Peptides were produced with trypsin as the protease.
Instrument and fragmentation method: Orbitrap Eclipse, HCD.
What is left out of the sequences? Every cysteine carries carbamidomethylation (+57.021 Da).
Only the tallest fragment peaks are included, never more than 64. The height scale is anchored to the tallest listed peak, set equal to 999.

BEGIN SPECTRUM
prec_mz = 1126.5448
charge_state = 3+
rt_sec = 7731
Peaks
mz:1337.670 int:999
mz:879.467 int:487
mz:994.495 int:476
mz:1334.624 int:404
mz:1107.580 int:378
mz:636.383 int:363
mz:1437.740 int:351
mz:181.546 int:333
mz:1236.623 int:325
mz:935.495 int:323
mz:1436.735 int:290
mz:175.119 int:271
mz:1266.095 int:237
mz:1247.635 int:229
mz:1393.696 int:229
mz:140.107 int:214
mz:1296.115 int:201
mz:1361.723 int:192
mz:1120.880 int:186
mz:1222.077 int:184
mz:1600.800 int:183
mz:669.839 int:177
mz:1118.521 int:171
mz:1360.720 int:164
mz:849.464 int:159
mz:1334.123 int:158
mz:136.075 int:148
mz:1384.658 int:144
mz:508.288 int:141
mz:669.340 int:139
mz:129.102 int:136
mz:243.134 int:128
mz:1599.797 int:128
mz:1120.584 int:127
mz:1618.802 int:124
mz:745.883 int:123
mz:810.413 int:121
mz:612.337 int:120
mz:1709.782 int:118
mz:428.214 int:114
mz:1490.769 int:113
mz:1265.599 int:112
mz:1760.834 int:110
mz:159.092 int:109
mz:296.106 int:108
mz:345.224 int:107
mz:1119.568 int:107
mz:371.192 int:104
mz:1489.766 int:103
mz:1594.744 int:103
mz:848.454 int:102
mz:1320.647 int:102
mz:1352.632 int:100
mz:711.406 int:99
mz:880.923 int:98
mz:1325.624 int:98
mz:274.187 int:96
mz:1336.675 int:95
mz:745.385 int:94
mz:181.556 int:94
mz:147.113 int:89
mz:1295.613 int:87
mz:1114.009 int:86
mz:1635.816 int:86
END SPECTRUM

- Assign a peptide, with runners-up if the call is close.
  GAIDAK(+56.03)VHSPSGALEECYVTEIDQDKYAVR, probability 0.90

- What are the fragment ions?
  175.119 -> y(1) | 274.187 -> y(2) | 345.224 -> y(3) | 508.288 -> y(4) | 636.383 -> y(5) | 879.467 -> y(7) | 994.495 -> y(8) | 1107.580 -> y(9) | 1236.623 -> y(10) | 1337.670 -> y(11) | 669.340 -> y(11)^2+ | 1436.735 -> y(12) | 1599.797 -> y(13) | 1222.077 -> y(21)^2+ | 1265.599 -> y(22)^2+ | 1334.123 -> y(23)^2+ | 428.214 -> b(5) | 612.337 -> b(6) | 711.406 -> b(7) | 935.495 -> b(9) | 1247.635 -> b(13) | 1360.720 -> b(14) | 1489.766 -> b(15) | 745.385 -> b(15)^2+ | 1618.802 -> b(16) | 1320.647 -> y(11)-NH3 | 1600.800 -> b(16)-H2O | 1760.834 -> b(17)-H2O | 880.923 -> b(17)-H2O^2+ | 1120.880 -> prec-NH3^3+ | 243.134 -> internal LE | 371.192 -> internal DAK(+56.03) | 136.075 -> immonium Y | 669.839 -> y(11)^2+ isotope | 745.883 -> b(15)^2+ isotope | 1266.095 -> y(22)^2+ isotope | 1334.624 -> y(23)^2+ isotope | 1361.723 -> b(14) isotope | 1437.740 -> y(12) isotope | 1490.769 -> b(15) isotope

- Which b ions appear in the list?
  b5, b6, b7, b9, b13, b14, b15 and b16.

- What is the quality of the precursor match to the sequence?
  That is an error of -3.5 ppm, since the calculated m/z is 1126.5488.